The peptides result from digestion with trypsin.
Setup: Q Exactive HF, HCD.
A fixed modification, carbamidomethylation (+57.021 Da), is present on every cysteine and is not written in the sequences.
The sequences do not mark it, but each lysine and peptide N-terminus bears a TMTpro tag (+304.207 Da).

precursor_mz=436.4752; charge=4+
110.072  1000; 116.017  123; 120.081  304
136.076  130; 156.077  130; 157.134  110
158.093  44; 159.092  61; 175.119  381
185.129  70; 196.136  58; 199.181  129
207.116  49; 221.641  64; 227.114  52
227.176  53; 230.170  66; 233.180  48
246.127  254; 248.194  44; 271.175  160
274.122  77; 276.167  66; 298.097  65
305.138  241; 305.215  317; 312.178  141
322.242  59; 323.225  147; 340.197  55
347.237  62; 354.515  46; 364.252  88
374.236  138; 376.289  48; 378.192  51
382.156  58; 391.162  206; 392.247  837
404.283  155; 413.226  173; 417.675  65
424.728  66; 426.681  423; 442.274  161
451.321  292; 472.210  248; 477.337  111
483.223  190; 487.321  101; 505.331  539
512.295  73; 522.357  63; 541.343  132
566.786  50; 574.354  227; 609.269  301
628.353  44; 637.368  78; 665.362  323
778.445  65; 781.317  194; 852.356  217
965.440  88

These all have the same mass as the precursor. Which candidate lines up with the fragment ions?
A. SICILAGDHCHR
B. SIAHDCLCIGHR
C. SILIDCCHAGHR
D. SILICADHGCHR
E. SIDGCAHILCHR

A = SICILAGDHCHR.

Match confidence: high
Peak annotations: 110.072 = immonium H | 392.247 = b1 | 505.331 = b2 | 426.681 = y7²⁺ | 175.119 = y1 | 665.362 = b3 | 305.215 = cleaved tag | 609.269 = y4 | 246.127 = internal IC-CO | 472.210 = y3 | 305.138 = y4²⁺ | 852.356 = y7 | 391.162 = y6²⁺ | 781.317 = y6 | 483.223 = y8²⁺ | 312.178 = y2 | 199.181 = internal IL-CO | 477.337 = a2 | 157.134 = internal LA-CO | 487.321 = b2-H2O | 965.440 = y8 | 364.252 = a1 | 637.368 = a3 | 274.122 = internal IC | 185.129 = internal LA | 778.445 = b4 | 417.675 = y7-H2O²⁺ | 298.097 = internal HC | 382.156 = y6-H2O²⁺ | 227.176 = internal IL | 158.093 = y1-NH3